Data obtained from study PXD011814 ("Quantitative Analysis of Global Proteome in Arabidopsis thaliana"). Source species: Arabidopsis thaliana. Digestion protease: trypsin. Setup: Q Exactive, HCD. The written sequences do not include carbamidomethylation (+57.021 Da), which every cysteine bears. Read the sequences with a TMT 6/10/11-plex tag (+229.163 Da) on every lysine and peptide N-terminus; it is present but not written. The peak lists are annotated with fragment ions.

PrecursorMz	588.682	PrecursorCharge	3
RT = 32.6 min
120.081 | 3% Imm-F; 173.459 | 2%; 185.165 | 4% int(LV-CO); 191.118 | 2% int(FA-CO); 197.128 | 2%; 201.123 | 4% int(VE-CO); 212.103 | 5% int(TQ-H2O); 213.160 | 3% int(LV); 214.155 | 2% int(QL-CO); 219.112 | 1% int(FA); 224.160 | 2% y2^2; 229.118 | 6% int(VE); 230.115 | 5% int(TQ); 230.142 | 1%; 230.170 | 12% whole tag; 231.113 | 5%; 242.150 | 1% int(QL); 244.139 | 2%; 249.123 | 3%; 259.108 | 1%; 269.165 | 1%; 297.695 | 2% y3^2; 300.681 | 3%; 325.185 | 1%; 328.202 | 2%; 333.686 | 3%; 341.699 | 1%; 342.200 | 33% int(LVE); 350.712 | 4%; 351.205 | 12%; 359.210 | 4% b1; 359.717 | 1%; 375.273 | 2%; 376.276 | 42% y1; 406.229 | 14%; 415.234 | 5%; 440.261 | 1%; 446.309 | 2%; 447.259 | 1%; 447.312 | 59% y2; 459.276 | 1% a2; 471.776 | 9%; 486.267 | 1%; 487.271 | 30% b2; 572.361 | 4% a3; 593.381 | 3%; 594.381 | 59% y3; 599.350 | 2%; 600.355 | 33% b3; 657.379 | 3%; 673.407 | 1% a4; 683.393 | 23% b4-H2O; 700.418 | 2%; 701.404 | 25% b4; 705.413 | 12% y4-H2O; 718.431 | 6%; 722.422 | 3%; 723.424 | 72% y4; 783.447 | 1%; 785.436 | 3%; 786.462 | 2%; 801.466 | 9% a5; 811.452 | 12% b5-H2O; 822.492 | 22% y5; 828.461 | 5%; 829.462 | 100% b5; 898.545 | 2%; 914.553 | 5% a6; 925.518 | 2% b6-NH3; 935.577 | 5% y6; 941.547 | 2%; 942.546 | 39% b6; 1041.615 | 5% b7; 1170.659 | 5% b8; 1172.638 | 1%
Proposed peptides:
#1 EQLTQLVEFAK [0.99]
Chemical formula: C75[13C]8H136N16[15N]2O23
Calculated mass: 1763.0235 Da
Intensity explained: 85%
Cleavages seen: 10 of 10
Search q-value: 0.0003
Source protein: LL-diaminopimelate aminotransferase, chloroplastic (DAP, Q93ZN9)
Position in protein: 253-263
Order taken from the database: none